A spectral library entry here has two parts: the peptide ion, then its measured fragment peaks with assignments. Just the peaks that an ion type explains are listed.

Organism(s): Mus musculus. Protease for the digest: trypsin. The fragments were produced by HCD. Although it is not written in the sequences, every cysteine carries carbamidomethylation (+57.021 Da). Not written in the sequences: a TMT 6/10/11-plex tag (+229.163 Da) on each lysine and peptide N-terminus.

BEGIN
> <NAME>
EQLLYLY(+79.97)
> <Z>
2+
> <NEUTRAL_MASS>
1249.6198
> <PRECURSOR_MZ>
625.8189
[102.055, 4] (imm E)|[136.076, 85] (imm Y)|[216.041, 22] (imm Y(ph))|[230.170, 18] (whole tag)|[262.047, 6] (y1)
[359.212, 20] (b1)|[375.131, 54] (y2)|[459.275, 6] (a2)|[487.270, 55] (b2)|[538.194, 6] (y3)
[572.360, 21] (a3)|[600.356, 100] (b3)|[685.445, 6] (a4)|[713.438, 68] (b4)|[876.500, 23] (b5)
END
Certainty: high, 99%